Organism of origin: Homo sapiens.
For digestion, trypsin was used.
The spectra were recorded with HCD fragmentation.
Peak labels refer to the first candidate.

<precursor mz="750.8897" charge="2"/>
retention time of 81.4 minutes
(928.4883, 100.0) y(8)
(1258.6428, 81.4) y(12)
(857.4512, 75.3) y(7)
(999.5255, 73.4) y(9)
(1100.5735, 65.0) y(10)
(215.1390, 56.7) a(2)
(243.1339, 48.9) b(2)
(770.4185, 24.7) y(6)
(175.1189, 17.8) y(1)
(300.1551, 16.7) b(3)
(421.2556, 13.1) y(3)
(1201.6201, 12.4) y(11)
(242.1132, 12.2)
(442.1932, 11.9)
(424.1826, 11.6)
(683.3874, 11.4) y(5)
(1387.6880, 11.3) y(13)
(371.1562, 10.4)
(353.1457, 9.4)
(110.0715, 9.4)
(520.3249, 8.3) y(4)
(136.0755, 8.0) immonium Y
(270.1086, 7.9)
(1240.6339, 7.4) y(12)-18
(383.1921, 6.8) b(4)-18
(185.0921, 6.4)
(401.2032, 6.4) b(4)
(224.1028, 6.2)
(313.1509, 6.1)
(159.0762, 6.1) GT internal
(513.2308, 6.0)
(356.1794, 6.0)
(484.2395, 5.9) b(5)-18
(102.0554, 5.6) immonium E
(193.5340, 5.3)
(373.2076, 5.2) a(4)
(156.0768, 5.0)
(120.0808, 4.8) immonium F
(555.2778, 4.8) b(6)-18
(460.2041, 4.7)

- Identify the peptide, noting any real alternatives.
  IEGTTAASSYVFVR
Reliability: 99%

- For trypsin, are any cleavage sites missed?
  Count: 0.

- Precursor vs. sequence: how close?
  The expected m/z is 750.8883, making the error +1.9 ppm.

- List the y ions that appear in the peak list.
  y1, y3, y4, y5, y6, y7, y8, y9, y10, y11, y12 and y13.